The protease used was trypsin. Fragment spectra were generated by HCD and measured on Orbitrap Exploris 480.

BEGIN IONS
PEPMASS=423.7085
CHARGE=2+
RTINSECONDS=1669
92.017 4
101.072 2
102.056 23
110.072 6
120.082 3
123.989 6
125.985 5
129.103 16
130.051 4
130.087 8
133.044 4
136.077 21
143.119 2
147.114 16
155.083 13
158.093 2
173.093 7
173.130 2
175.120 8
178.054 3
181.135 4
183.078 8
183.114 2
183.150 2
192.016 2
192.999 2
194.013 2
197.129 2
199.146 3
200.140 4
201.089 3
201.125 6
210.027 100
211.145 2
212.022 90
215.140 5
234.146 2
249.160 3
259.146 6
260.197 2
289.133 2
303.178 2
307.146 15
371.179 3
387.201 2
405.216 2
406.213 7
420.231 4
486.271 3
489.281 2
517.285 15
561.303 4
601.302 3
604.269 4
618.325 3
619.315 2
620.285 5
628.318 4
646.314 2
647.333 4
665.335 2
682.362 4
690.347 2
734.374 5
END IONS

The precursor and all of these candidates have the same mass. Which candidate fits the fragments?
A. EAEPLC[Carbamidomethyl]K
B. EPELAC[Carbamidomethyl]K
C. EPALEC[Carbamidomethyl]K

A, EAEPLC[Carbamidomethyl]K.

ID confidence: 99%
Ions assigned: 147.114 = y(1), 307.146 = y(2), 420.231 = y(3), 517.285 = y(4), 259.146 = y(4) 2+, 201.089 = b(2), 129.103 = y(1)-H2O, 130.087 = y(1)-NH3, 289.133 = y(2)-H2O, 628.318 = y(5)-H2O, 183.078 = b(2)-H2O, 102.056 = a(1), 173.093 = a(2), 371.179 = internal PLC[Carbamidomethyl], 133.044 = imm. C(cam)